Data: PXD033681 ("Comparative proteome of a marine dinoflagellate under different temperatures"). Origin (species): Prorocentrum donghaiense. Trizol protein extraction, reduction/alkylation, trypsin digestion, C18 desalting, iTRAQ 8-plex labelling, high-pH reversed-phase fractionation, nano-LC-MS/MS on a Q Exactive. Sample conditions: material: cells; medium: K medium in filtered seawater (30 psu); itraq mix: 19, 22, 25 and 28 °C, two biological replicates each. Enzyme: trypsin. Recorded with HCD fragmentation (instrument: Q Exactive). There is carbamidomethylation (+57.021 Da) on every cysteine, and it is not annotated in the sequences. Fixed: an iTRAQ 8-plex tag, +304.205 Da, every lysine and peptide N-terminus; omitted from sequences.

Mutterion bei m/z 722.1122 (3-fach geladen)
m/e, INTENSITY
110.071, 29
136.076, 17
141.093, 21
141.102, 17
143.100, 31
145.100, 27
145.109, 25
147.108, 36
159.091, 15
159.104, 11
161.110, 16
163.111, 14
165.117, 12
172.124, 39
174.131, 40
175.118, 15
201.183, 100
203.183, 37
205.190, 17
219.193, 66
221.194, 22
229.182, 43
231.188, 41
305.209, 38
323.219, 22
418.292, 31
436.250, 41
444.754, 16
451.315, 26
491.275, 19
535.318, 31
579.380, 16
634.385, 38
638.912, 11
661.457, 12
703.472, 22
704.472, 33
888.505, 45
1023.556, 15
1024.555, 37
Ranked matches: {"MVVPLKPPDGAK": 0.99}
Chemical formula: C78[13C]21H170N23[15N]3O24S | Calculated monoisotopic mass: 2163.3218 Da | Precursor mass error: -3.2 ppm | Matched intensity: 22% | Backbone bonds with an ion: 5 of 11 | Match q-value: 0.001 | Source protein: Protein YIPF (PCOR1329_LOCUS65143, A0ABN9WC42) | Location: 181-192 | Neutral mass: 2163.315 Da
Assignments: y1 = 451.315, y6 = 888.505, y6²⁺ = 444.754, b1 = 436.250, b2 = 535.318, b3 = 634.385, b6²⁺ = 638.912, intact tag = 305.209